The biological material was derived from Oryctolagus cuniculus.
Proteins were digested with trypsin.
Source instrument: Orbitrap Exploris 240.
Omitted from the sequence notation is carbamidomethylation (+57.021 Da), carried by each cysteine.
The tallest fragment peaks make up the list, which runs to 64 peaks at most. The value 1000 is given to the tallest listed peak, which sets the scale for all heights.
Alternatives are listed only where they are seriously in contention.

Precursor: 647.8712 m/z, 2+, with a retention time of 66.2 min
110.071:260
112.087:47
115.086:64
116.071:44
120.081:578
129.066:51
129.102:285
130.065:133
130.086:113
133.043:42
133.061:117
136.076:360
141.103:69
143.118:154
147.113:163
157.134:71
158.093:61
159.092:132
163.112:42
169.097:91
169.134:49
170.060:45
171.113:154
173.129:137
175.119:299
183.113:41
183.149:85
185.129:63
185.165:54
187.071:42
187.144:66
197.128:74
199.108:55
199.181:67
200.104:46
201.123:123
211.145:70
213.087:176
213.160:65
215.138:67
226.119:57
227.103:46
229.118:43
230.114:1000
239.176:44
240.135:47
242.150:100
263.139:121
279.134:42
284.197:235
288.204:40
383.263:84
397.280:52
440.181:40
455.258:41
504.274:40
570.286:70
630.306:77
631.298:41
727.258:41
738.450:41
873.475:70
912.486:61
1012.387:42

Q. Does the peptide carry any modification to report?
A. Negative.

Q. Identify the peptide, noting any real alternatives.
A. VALVLQNVDLPN
Match probability: 99%

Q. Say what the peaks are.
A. 133.06: y1 | 230.11: y2 | 912.49: y8 | 171.11: b2 | 284.20: b3 | 383.26: b4 | 738.45: b7 | 213.09: y2-17 | 143.12: a2 | 397.28: internal-ALVL | 455.26: internal-VLQN

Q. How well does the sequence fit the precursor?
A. From the calculated m/z, 647.8719, an error of -1.1 ppm follows.